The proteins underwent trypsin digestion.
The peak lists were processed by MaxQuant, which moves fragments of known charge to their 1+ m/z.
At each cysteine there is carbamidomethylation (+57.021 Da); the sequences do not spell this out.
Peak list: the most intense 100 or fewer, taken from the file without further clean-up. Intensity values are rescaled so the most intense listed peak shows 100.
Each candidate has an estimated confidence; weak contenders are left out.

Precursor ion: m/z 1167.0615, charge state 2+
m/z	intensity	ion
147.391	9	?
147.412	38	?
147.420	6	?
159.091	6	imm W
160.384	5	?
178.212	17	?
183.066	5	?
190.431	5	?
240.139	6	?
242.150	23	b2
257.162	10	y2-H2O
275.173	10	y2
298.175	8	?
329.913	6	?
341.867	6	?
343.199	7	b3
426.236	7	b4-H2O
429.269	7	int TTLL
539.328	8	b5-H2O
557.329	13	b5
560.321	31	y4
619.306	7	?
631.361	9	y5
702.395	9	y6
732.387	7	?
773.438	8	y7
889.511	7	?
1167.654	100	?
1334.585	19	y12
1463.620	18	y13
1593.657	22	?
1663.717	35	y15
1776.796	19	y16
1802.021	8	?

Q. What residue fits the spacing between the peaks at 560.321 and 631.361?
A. Observed difference: 71.040. Matching residue: alanine (A). Residue mass: 71.037.

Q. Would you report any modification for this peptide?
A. None to report.

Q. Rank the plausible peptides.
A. LQTTLLAEESEDDDAAAWVQK
Reliability: very high, 99%

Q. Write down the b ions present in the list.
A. b2, b3 and b5.

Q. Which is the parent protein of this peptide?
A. U4/U6.U5 tri-snRNP-associated protein 1 (LOC113497625, A0A7E5VXF9, Trichoplusia ni), residues 189 to 209.